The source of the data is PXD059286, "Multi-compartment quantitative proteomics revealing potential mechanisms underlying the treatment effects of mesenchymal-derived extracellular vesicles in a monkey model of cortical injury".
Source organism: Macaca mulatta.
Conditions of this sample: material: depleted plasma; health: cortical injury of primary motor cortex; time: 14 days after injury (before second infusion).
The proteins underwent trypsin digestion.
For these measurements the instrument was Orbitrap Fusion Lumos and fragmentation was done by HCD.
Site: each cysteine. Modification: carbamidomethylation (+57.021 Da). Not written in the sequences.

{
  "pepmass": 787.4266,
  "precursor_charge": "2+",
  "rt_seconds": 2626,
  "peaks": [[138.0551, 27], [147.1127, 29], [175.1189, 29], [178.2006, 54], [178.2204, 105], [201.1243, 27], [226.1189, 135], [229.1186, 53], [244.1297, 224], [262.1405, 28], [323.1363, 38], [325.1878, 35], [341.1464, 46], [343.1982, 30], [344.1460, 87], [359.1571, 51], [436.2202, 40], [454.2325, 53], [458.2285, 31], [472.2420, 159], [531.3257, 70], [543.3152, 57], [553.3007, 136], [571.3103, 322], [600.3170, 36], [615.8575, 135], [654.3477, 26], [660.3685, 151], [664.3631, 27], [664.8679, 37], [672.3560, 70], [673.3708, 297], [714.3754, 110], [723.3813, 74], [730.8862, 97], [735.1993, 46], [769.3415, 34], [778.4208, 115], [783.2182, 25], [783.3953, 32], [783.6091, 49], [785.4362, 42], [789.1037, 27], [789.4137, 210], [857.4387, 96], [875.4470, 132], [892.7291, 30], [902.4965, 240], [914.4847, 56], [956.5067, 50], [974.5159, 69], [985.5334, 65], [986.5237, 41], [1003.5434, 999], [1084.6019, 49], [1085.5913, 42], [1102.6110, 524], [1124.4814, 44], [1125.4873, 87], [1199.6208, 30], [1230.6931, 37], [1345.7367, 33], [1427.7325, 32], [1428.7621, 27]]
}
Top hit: LDDKVTLEERLDK
Probability correct: 99%
Lower-ranked matches: n/a
Calculated monoisotopic mass: 1572.8359 Da
Mass error: +1.7 ppm
Observed mass: 1572.839 Da
Residues whose order the peaks leave open: none
Peaks accounted for: 147.1127 y1; 201.1243 a2; 229.1186 b2; 244.1297 y2-H2O; 262.1405 y2; 343.1982 internal-DKV; 344.1460 b3; 359.1571 internal-DDK; 454.2325 b4-H2O; 458.2285 internal-DDKV; 472.2420 b4; 531.3257 y4; 543.3152 a5; 553.3007 b5-H2O; 571.3103 b5; 600.3170 b10++; 615.8575 y10++; 654.3477 b6-H2O; 660.3685 y5; 664.3631 y11-H2O++; 664.8679 y11-H2O++ iso1; 672.3560 b6; 673.3708 y11++; 714.3754 b12++; 730.8862 y12++; 778.4208 p-H2O++; 785.4362 b7; 789.4137 y6; 902.4965 y7; 914.4847 b8; 985.5334 y8-H2O; 986.5237 y8-NH3; 1003.5434 y8; 1084.6019 y9-H2O; 1085.5913 y9-NH3; 1102.6110 y9; 1199.6208 b10; 1345.7367 y11; 1427.7325 b12